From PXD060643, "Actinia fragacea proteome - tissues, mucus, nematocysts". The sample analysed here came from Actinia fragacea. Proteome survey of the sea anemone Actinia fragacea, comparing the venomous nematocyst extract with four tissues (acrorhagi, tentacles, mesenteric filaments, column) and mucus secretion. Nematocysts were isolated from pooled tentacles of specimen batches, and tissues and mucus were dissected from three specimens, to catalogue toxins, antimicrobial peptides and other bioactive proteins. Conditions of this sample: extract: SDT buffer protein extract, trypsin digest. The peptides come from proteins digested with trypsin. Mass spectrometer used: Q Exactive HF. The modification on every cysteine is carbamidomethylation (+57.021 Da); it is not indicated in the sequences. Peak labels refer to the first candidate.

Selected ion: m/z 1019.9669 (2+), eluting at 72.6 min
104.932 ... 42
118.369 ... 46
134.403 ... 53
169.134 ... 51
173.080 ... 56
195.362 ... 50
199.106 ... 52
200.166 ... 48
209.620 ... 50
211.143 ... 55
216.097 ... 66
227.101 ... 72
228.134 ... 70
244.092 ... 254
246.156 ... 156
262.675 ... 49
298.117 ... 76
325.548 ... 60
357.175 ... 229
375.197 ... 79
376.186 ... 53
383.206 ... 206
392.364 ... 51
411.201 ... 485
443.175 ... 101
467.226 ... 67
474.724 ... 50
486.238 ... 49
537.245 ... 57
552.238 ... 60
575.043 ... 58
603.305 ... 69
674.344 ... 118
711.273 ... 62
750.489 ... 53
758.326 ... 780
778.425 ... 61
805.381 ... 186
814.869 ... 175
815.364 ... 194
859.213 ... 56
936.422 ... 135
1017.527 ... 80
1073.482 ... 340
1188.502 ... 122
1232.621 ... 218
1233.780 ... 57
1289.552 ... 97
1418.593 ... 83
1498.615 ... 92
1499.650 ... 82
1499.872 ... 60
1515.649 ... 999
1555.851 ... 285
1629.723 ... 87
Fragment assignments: 246.156 (y2), 375.197 (y3), 603.305 (y5), 674.344 (y6), 805.381 (y7), 936.422 (y8), 1073.482 (y9), 537.245 (y9²⁺), 1188.502 (y10), 1289.552 (y11), 1418.593 (y12), 1515.649 (y13), 758.326 (y13²⁺), 814.869 (y14²⁺), 298.117 (b2), 411.201 (b3), 1498.615 (y13-NH3), 383.206 (a3), 199.106 (internal-PE-CO), 211.143 (internal-LP), 227.101 (internal-PE), 443.175 (internal-PETD), 711.273 (internal-PETDHM), 815.364 (y14²⁺ iso1)
Likeliest peptide: (-17.03)-QWILPETDHMMAVEEAR, probability 0.99
Modifications: cyclisation to pyroglutamate on the N-terminus | Elemental formula: C89H135N23O28S2 | Monoisotopic mass: 2037.9288 Da | Mass error: -4.7 ppm | Bonds covered: 13 of 16 | Observed mass: 2037.919 Da